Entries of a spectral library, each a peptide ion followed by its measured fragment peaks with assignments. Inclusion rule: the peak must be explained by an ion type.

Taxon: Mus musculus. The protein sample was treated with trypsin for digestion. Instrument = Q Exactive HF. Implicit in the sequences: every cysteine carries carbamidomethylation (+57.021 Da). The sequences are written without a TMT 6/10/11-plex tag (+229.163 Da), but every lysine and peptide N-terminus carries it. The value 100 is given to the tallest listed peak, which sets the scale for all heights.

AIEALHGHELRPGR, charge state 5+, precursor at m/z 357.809
102.06 25 immonium E
110.07 100 immonium H
112.09 7 immonium R-NH3
155.08 7 internal PG
157.11 3 y(1)-H2O
167.09 16 internal HG-CO
173.09 7 internal EA-CO
175.12 12 y(1)
195.09 35 internal HG
201.09 3 internal EA
223.16 4 internal LH-CO
230.17 61 cleaved tag
249.10 3 internal HE-H2O
251.15 6 internal LH
267.11 3 internal HE
273.21 39 a(1)
299.69 30 y(5)^2
301.21 87 b(1)
311.18 3 y(3)-H2O
312.17 8 y(3)-NH3
324.13 10 internal GHE
329.19 27 y(3)
353.53 28 y(9)^3
364.22 4 y(6)^2
386.30 13 a(2)
414.29 29 b(2)
424.23 5 y(7)-NH3^2
432.74 10 y(7)^2
452.74 5 y(8)-NH3^2
461.19 4 internal HGHE
461.25 59 y(8)^2
468.27 5 y(4)-NH3
521.27 3 y(9)-NH3^2
529.78 16 y(9)^2
543.33 9 b(3)
581.35 8 y(5)-NH3
598.38 3 y(5)
614.37 4 b(4)
710.39 10 y(6)-NH3
904.48 3 y(8)-NH3
P(correct): 99%

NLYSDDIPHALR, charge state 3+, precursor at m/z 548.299
110.07 36 immonium H
112.09 4 immonium R-NH3
136.08 79 immonium Y
157.13 5 internal AL-CO
158.09 9 y(1)-NH3
175.07 4 internal SD-CO
175.12 48 y(1)
181.11 6 internal HA-CO
185.13 5 internal AL
203.07 13 internal SD
207.12 13 internal PH-CO
209.10 23 internal HA
230.17 53 cleaved tag
235.12 76 internal PH
248.65 47 y(4)^2
288.20 10 y(2)
297.18 19 y(5)^2
306.16 16 internal PHA
316.22 11 a(1)
318.09 7 internal SDD
322.19 5 internal HAL
342.21 4 y(3)-NH3
344.21 74 b(1)
359.24 42 y(3)
419.24 6 internal IPHA
429.30 31 a(2)
457.30 98 b(2)
479.27 10 y(4)-NH3
496.30 47 y(4)
576.33 11 y(5)-NH3
592.37 9 a(3)
593.35 100 y(5)
620.36 37 b(3)
689.39 4 b(4)-H2O
706.44 7 y(6)
707.39 9 b(4)
822.42 27 b(5)
920.43 4 b(6)-NH3
937.45 69 b(6)
P(correct): 99%

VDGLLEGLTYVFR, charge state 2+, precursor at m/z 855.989
102.06 7 immonium E
112.09 7 immonium R-NH3
120.08 21 immonium F
136.08 33 immonium Y
143.12 5 internal GL-CO
158.09 12 y(1)-NH3
171.11 7 internal GL
175.12 45 y(1)
230.17 100 cleaved tag
237.12 6 internal TY-CO
243.13 6 internal LE
254.15 8 internal GLT-H2O
263.14 4 internal YV
265.12 6 internal TY
272.16 7 internal GLT
286.14 7 internal DGL
300.16 9 internal LEG
301.24 27 a(1)
305.16 17 y(2)-NH3
322.19 9 y(2)
329.24 21 b(1)
421.26 6 y(3)
444.27 49 b(2)
501.29 21 b(3)
584.32 8 y(4)
586.38 20 a(4)
614.37 36 b(4)
699.46 6 a(5)
727.46 27 b(5)
913.52 36 b(7)
984.52 9 y(8)
998.61 5 a(8)
1026.61 14 b(8)
1097.60 11 y(9)
1109.64 14 b(9)-H2O
1127.65 9 b(9)
1267.71 47 y(11)
1382.73 15 y(12)
P(correct): 99%

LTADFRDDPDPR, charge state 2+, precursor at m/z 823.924
112.09 2 immonium R-NH3
120.08 1 immonium F
157.11 1 y(1)-H2O
158.09 3 y(1)-NH3
175.12 28 y(1)
230.17 9 cleaved tag
254.16 4 y(2)-H2O
255.15 9 y(2)-NH3
272.17 100 y(2)
315.26 2 a(1)
343.25 3 b(1)
419.20 2 internal DFR
444.30 3 b(2)
484.25 2 y(4)
515.34 1 b(3)
534.23 10 internal DFRD
582.30 2 b(8)^2
630.37 10 b(4)
688.34 1 b(10)^2
777.44 1 b(5)
933.54 1 b(6)
1031.54 2 b(7)-NH3
1048.57 3 b(7)
1146.57 4 b(8)-NH3
1163.59 13 b(8)
1375.67 7 b(10)
P(correct): 99%

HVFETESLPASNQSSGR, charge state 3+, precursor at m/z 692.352
102.06 13 immonium E
112.09 4 immonium R-NH3
120.08 40 immonium F
141.10 20 internal PA-CO
158.09 8 y(1)-NH3
169.10 15 internal PA
175.12 9 y(1)
203.10 4 internal ET-CO
213.09 9 internal ET-H2O
230.17 26 cleaved tag
231.10 4 internal ET
232.14 5 y(2)
233.65 5 b(2)^2
243.11 5 internal NQ
256.13 7 internal PAS
300.12 11 internal TES-H2O
307.19 10 b(3)^2
318.13 3 internal TES
319.17 4 y(3)
330.14 5 internal SNQ
339.23 14 a(1)
367.23 76 b(1)
370.17 4 internal PASN
371.71 25 b(4)^2
406.20 8 y(4)
413.23 22 b(5)-H2O^2
422.23 7 b(5)^2
438.30 11 a(2)
452.22 5 y(9)^2
466.30 84 b(2)
477.75 4 b(6)-H2O^2
498.23 6 internal PASNQ
521.27 5 b(7)-H2O^2
534.26 5 y(5)
585.37 5 a(3)
613.37 41 b(3)
631.28 5 y(6)-NH3
648.31 9 y(6)
714.41 9 a(4)
735.34 29 y(7)
742.41 42 b(4)
806.38 24 y(8)
825.45 10 b(5)-H2O
843.46 9 b(5)
885.42 8 y(9)-H2O
886.40 12 y(9)-NH3
903.43 100 y(9)
944.51 4 a(6)
954.49 3 b(6)-H2O
972.50 13 b(6)
1031.53 4 a(7)
1041.52 18 b(7)-H2O
1059.53 4 b(7)
1103.55 3 y(11)
P(correct): 99%

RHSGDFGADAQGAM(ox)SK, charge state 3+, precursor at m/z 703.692
101.07 13 immonium Q
110.07 7 immonium H
120.08 6 immonium F
186.09 4 internal QG
187.07 5 internal AD
223.15 4 y(2)-H2O^2
230.17 35 cleaved tag
257.12 5 internal AQG
334.20 4 b(4)^2
376.28 33 y(1)
382.70 6 b(5)-H2O^2
383.20 23 b(5)-NH3^2
386.27 9 b(1)
391.71 83 b(5)^2
445.30 9 y(2)-H2O
463.31 47 y(2)
465.24 4 b(6)^2
485.24 16 b(7)-NH3^2
493.75 24 b(7)^2
506.31 6 b(2)-NH3
529.27 10 b(8)^2
546.35 40 y(3)-CH4SO
577.78 6 b(9)-H2O^2
578.28 15 b(9)-NH3^2
586.79 100 b(9)^2
610.35 8 y(3)
617.38 18 y(4)-CH4SO
622.31 10 b(10)^2
674.40 53 y(5)-CH4SO
686.33 12 b(11)^2
714.85 8 b(12)^2
738.40 8 y(5)
765.38 13 b(5)-NH3
782.41 25 b(5)
802.46 7 y(6)-CH4SO
873.50 11 y(7)-CH4SO
986.50 6 b(7)
988.52 4 y(8)-CH4SO
1029.54 8 a(8)
1057.54 4 b(8)
1155.54 5 b(9)-NH3
1172.57 26 b(9)
1243.60 4 b(10)
P(correct): 99%